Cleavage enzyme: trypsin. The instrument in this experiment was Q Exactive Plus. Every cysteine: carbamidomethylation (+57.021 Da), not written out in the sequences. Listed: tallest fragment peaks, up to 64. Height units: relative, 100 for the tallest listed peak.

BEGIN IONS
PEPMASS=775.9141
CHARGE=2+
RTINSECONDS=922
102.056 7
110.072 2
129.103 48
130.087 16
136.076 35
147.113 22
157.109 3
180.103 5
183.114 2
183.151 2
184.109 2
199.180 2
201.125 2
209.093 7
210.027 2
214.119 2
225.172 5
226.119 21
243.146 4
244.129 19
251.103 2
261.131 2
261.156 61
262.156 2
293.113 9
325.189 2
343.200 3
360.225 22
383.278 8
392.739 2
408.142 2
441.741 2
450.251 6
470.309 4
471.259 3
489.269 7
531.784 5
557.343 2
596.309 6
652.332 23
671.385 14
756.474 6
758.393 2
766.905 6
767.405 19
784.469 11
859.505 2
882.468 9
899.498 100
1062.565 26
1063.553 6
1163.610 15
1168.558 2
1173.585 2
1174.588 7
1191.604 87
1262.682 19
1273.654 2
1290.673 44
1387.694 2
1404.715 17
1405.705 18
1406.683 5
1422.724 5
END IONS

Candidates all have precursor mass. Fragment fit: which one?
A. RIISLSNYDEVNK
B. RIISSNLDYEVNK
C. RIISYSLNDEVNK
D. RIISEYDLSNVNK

The answer is B.

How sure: 0.99
Identified fragments: 102.056 = immonium E, 129.103 = y1-H2O, 130.087 = y1-NH3, 136.076 = immonium Y, 147.113 = y1, 183.114 = int. IS-H2O, 201.125 = int. IS, 214.119 = int. VN, 243.146 = y2-H2O, 244.129 = y2-NH3, 261.156 = y2, 293.113 = int. YE, 343.200 = y3-NH3, 360.225 = y3, 383.278 = b3, 392.739 = b7 2+, 408.142 = int. DYE, 441.741 = b8-NH3 2+, 450.251 = b8 2+, 470.309 = b4, 471.259 = y4-H2O, 489.269 = y4, 531.784 = b9 2+, 557.343 = b5, 596.309 = b10 2+, 652.332 = y5, 671.385 = b6, 756.474 = a7, 766.905 = prec-H2O 2+, 767.405 = prec-NH3 2+, 784.469 = b7, 882.468 = b8-NH3, 899.498 = b8, 1062.565 = b9, 1163.610 = a10, 1168.558 = y10, 1173.585 = b10-H2O, 1174.588 = b10-NH3, 1191.604 = b10, 1262.682 = a11, 1273.654 = b11-NH3, 1290.673 = b11, 1387.694 = b12-NH3, 1404.715 = b12